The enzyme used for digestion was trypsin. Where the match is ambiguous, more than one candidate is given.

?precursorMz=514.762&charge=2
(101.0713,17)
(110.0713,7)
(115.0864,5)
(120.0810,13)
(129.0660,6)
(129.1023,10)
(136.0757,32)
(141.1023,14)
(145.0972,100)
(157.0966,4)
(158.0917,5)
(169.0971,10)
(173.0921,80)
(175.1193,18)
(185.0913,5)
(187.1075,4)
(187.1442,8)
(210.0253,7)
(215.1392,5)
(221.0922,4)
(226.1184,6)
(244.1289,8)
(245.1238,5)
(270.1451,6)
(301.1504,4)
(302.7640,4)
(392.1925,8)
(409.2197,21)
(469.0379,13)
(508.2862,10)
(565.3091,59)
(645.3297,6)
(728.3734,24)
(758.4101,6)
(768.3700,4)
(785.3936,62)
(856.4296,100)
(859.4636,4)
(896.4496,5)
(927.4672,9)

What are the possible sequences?
  TAAGYGVFSR	99%

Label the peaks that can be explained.
int(AG-CO) (101.0713) | F immonium (120.0810) | int(AG) (129.0660) | int(GV-CO) (129.1023) | Y immonium (136.0757) | a2 (145.0972) | int(GV) (157.0966) | y1-NH3 (158.0917) | b2 (173.0921) | y1 (175.1193) | int(GY) (221.0922) | b3-H2O (226.1184) | b3 (244.1289) | y2-NH3 (245.1238) | b4 (301.1504) | y3-NH3 (392.1925) | y3 (409.2197) | y4 (508.2862) | y5 (565.3091) | y6 (728.3734) | y7-NH3 (768.3700) | y7 (785.3936) | y8 (856.4296) | y9 (927.4672)

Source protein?
Ephrin type-A receptor 5 (Epha5, Q60629, Mus musculus), residues 382 to 391 (shared; other genes: 3).

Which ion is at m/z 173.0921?
Ion b2 is the peak at m/z 173.0921: the first 2 residues (TA), charge 1+.

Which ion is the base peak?
m/z 856.4296, ion y8, the last 8 residues (AGYGVFSR), charge 1+.